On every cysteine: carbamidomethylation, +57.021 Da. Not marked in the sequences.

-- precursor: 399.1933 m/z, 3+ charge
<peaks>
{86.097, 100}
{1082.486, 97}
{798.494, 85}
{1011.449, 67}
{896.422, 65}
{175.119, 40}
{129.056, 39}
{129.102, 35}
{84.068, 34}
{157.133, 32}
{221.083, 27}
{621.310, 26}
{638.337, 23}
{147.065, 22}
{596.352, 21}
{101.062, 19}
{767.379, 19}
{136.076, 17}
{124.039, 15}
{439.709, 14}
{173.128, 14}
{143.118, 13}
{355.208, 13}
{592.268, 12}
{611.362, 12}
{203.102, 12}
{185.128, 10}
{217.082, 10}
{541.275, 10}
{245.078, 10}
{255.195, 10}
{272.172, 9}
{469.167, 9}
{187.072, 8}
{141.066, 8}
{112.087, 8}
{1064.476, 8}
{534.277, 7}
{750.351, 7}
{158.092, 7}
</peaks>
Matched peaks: 86.097: imm L/I | 112.087: imm R-NH3 | 136.076: imm Y | 157.133: a2 | 158.092: y1-NH3 | 175.119: y1 | 185.128: b2 | 187.072: internal AD | 217.082: internal ES | 245.078: internal DE | 439.709: y7-H2O++ | 534.277: y4-NH3 | 621.310: y5-NH3 | 638.337: y5 | 750.351: y6-NH3 | 767.379: y6 | 896.422: y7 | 1011.449: y8 | 1064.476: y9-H2O | 1082.486: y9
Candidates, best first:
#1 LADEESGYRR, probability 99%
PTMs: none
Formula: C49H78N16O19
Calculated monoisotopic mass: 1194.5629 Da
Intensity explained: 58%
Protein match: Uncharacterized protein (LOC112292478, A0A2K1JBL5)
Observed mass: 1194.558 Da

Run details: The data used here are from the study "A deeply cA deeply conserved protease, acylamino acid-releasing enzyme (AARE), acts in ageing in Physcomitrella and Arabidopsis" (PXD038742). Digestion was done with trypsin. What were the spectra measured on? Q Exactive.